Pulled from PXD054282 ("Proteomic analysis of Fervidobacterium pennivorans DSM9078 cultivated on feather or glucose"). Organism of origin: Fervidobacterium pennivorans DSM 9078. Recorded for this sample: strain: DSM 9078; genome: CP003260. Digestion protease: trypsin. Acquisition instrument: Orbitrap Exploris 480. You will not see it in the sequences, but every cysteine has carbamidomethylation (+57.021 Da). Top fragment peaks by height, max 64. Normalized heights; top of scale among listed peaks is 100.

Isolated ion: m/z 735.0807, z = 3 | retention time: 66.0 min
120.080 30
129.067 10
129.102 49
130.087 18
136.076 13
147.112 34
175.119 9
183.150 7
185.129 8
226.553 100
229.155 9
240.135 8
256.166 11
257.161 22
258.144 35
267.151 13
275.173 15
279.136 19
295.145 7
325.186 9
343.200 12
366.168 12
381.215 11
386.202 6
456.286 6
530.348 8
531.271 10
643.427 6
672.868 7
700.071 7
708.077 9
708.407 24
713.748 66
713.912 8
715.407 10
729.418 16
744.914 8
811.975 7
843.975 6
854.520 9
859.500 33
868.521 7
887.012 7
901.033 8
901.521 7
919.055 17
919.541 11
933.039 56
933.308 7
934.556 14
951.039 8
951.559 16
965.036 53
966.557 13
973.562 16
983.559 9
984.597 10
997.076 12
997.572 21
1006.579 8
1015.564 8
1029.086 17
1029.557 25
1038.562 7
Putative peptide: RLIFITDGGM(ox)VIRPTLEQK [0.99]
Mods: oxidation on M10
Theoretical neutral mass: 2202.2195 Da
Backbone bonds with an ion: 9 of 18
Protein: Phosphotransacetylase (Ferpe_2063, H9UF16)
Precursor neutral mass: 2202.220 Da
Peptide ends: one end was not made by the enzyme
Order not fixed by the main ion series: R1-F4, T6-D7, M10-V11, I12-R13, P14-T15, L16-E17
Interpreted peaks:
120.08,imm. F
129.10,y1-H2O
130.09,y1-NH3
147.11,y1
257.16,b4-NH3 2+
258.14,y2-NH3
275.17,y2
386.20,y3-H2O
530.35,b4
643.43,b5
672.87,y12 2+
713.75,parent-CH4SO 3+
715.41,y6
729.42,parent-NH3 3+
744.91,b13 2+
843.98,b15 2+
859.50,b7
965.04,b17 2+
966.56,y8-H2O
973.56,b9
984.60,y8
1015.56,y18-NH3 2+